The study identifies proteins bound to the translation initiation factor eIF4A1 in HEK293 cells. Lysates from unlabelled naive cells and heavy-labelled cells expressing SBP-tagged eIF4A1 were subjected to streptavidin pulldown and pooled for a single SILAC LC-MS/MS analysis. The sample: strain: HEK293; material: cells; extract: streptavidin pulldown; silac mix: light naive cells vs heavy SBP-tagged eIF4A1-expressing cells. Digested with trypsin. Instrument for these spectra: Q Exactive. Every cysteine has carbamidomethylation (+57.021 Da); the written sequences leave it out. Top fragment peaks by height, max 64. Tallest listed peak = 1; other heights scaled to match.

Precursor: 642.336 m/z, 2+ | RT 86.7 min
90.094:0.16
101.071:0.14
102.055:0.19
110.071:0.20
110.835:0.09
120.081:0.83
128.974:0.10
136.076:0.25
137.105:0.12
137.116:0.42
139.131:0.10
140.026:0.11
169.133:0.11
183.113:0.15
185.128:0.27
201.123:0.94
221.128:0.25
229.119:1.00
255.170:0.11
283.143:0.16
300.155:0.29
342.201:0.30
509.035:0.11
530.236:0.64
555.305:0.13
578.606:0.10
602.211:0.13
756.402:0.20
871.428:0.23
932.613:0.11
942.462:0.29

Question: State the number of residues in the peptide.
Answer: Number of residues: 11.

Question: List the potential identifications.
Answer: DLLADLIGCQR[Label:13C(6)15N(4)]
Match probability: 99%

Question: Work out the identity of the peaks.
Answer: imm. Q (101.071) | y1 (185.128) | a2 (201.123) | b2 (229.119) | LAD internal (300.155) | b3 (342.201) | y4 (530.236) | y6 (756.402) | y7 (871.428) | y8 (942.462)